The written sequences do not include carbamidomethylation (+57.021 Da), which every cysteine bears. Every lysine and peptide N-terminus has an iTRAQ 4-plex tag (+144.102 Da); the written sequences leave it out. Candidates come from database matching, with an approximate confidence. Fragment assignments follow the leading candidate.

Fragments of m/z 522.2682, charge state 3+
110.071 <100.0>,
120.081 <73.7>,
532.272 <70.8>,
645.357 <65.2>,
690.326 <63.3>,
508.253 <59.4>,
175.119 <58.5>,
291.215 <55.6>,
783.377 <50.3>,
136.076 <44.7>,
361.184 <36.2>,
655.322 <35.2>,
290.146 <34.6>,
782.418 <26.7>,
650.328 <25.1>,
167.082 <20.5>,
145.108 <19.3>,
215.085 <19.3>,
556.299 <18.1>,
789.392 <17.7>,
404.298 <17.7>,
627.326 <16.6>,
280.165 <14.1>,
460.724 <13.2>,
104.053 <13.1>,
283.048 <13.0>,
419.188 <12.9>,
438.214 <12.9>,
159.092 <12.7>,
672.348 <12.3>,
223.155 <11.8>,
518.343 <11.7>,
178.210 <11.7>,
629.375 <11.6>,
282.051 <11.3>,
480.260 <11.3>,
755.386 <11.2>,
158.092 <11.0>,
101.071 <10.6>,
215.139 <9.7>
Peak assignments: 175.12 -> y1 +R; 290.15 -> y2 +D; 419.19 -> y3 +E; 532.27 -> y4 +L; 645.36 -> y5 +L; 782.42 -> y6 +H; 361.18 -> b2 +TD; 508.25 -> b3 +F; 655.32 -> b4 +F; 783.38 -> b5 +Q; 460.72 -> b6++ +H; 158.09 -> y1-NH3; 480.26 -> a3; 627.33 -> a4; 755.39 -> a5; 101.07 -> Imm-Q; 110.07 -> Imm-H; 120.08 -> Imm-F; 145.11 -> tag ion
Top candidate: TDFFQHLLEDR
ID confidence: secure
Bonds covered: 9 of 10
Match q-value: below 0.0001
From protein: SEC24 homolog B, COPII coat complex component (Sec24b, Q80ZX0)
Protein positions: 1221-1231
Species: Mus musculus
Measured neutral mass: 1563.783 Da

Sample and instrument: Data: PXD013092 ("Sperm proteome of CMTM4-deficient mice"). Organism(s): Mus musculus. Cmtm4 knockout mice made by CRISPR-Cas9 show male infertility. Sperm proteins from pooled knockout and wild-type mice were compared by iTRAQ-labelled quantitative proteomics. Experimental condition: material: sperm; itraq mix: Cmtm4 knockout and wild type. Enzymatic digestion was performed using trypsin. Instrument | Q Exactive.